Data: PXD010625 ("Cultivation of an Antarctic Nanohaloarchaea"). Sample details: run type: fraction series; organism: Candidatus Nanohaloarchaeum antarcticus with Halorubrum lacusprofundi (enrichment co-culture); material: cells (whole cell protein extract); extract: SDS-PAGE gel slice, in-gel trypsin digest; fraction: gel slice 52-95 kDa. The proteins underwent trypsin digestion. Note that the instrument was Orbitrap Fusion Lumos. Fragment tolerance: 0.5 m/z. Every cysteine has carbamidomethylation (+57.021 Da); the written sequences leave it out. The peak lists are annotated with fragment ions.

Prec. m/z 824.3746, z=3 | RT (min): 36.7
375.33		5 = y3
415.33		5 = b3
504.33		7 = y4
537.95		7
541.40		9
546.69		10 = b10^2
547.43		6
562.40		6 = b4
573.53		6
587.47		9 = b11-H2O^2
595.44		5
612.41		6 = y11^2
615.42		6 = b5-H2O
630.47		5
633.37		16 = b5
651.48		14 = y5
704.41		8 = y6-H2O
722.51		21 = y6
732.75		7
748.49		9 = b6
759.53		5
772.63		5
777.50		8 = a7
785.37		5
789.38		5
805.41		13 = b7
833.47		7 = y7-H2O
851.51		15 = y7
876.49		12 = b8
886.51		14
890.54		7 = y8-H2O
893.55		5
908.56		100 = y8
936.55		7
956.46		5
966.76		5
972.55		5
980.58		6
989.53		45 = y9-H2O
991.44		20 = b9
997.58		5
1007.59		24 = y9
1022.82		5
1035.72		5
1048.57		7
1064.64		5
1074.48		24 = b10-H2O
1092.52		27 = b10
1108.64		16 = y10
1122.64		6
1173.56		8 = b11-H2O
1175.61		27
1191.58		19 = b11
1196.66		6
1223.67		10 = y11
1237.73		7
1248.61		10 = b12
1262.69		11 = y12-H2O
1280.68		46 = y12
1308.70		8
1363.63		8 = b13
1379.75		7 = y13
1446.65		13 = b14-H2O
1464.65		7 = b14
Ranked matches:
1) HNYFAN(+0.98)GADTVGDTVGEAFELSR (prob. 90%)
Chemical formula: C107H155N29O39 | Calculated mass: 2470.1037 Da | Matched intensity: 75% | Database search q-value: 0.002